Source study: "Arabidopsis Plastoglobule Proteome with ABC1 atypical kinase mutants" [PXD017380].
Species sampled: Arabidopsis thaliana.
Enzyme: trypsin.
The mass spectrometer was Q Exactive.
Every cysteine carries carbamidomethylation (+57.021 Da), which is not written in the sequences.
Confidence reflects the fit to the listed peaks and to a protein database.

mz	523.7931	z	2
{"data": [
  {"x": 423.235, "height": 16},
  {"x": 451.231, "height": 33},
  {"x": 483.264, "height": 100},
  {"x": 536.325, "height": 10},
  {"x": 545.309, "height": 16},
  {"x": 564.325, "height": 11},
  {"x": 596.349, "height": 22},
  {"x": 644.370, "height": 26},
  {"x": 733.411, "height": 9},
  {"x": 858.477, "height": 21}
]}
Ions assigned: y3 +EFR = 451.231, y4 +L = 564.325, b4 = 483.264, b5 +L = 596.349
Peptide call: [Gln->pyro-Glu]-QRKSLEFR
Match confidence: fairly confident
Elemental formula: C46H75N15O13 | Theoretical neutral mass: 1045.5669 Da | Error: +4.6 ppm | Intensity explained: 63% | Backbone bonds with an ion: 2 of 7 | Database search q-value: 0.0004 | Measured neutral mass: 1045.572 Da | Residues the ladder does not order: Q1-S4, E6-R8